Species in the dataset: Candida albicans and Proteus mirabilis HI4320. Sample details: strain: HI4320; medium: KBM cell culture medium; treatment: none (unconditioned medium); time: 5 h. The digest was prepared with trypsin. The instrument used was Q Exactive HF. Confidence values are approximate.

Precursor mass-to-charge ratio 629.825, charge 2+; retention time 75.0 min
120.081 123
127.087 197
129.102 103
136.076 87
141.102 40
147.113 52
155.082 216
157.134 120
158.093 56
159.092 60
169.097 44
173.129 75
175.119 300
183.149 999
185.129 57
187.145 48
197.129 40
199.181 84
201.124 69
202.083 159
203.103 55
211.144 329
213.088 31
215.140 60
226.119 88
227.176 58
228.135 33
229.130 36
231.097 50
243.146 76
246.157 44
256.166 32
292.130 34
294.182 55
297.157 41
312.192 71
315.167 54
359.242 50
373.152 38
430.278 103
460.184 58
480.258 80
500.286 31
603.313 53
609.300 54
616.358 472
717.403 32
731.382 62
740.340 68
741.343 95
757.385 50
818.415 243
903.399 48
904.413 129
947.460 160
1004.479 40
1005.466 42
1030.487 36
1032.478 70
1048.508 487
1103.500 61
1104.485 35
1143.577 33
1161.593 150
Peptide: PLTESDWAIAR (very high)
Elemental formula: C56H87N15O18
Cleavages seen: 10 of 10
Source protein: Glutathione synthetase (gshB, B4EUS2)
Measured neutral mass: 1257.635 Da
Fragment annotation: 157.134 int AI-CO, 158.093 y1-NH3, 159.092 imm. W, 175.119 y1, 183.149 a2, 185.129 int AI, 187.145 int LT-CO, 197.129 int LT-H2O, 203.103 int TE-CO, 211.144 b2, 213.088 int TE-H2O, 215.140 int LT, 229.130 y2-NH3, 231.097 int TE, 246.157 y2, 256.166 int AIA, 294.182 b3-H2O, 312.192 b3, 359.242 y3, 373.152 int DWA, 430.278 y4, 460.184 int SDWA, 616.358 y5, 731.382 y6, 818.415 y7, 947.460 y8, 1048.508 y9, 1143.577 y10-H2O, 1161.593 y10